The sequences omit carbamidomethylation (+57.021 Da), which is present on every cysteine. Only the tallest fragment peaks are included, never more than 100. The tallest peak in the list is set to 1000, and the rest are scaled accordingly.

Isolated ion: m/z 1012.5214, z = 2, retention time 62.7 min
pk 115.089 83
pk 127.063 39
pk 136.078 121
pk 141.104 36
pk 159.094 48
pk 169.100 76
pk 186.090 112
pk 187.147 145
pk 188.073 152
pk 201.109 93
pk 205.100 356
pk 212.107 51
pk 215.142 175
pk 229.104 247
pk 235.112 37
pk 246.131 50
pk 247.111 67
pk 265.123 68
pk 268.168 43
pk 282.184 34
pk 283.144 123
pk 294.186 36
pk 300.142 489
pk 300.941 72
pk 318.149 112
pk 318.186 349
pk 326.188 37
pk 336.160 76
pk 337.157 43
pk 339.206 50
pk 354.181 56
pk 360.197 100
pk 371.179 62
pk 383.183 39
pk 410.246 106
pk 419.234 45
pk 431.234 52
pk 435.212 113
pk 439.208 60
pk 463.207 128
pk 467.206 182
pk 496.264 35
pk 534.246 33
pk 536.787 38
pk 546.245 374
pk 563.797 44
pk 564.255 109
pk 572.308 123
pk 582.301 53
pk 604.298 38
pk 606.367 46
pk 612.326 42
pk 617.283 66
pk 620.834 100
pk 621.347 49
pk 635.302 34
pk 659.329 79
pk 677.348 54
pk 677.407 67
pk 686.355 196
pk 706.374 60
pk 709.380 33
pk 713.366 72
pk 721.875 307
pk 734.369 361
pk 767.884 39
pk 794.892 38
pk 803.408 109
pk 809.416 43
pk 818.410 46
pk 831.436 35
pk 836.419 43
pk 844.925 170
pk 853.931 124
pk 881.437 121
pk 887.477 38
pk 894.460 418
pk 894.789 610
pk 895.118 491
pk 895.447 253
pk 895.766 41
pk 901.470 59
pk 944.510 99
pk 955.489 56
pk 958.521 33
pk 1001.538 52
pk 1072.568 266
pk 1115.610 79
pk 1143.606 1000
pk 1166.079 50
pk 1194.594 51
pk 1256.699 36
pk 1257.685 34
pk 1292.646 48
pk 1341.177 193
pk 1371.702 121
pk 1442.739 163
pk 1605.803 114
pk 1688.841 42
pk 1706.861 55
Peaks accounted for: 205.10 y1 | 318.19 y2 | 419.23 y3 | 582.30 y4 | 881.44 y7 | 186.09 b2 | 467.21 b5 | 564.26 b6 | 734.37 b8 | 944.51 b10 | 1001.54 b11 | 1072.57 b12 | 536.79 b12^2 | 1143.61 b13 | 572.31 b13^2 | 620.83 b14^2 | 1371.70 b15 | 686.36 b15^2 | 1442.74 b16 | 721.88 b16^2 | 1605.80 b17 | 803.41 b17^2 | 1706.86 b18 | 853.93 b18^2 | 546.25 b6-18 | 563.80 b13-17^2 | 612.33 b14-17^2 | 677.35 b15-18^2 | 713.37 b16-17^2 | 794.89 b17-17^2 | 1688.84 b18-18 | 844.93 b18-18^2 | 901.47 b19-18^2 | 439.21 a5 | 706.37 a8 | 1115.61 a13 | 141.10 internal AP-28 | 169.10 internal AP | 187.15 internal TL-28 | 201.11 internal PM-28 | 215.14 internal TL | 229.10 internal PM | 235.11 internal AY | 247.11 internal YT-18 | 265.12 internal YT | 268.17 internal PGL | 300.14 internal APM | 318.15 internal AYT-18 | 336.16 internal AYT | 339.21 internal PLGA | 371.18 internal AAPM | 410.25 internal PLGAA | 463.21 internal PMAY | 136.08 imm Y | 159.09 imm W
Likeliest peptide: ANSGHPGLPLGAAPMAYTLW, probable, 95%
Formula: C93H138N24O25S; Calculated monoisotopic mass: 2022.9986 Da; Mass error: +14.7 ppm; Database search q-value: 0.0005; From protein: Transketolase (tkt, A0A1D2K664); Position in protein: 24-43

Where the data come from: Sample conditions: material: bacterial cells; medium: meat simulation medium; time: exponential growth phase. The digestion used trypsin. Fragmentation: HCD; instrument: Q Exactive HF-X.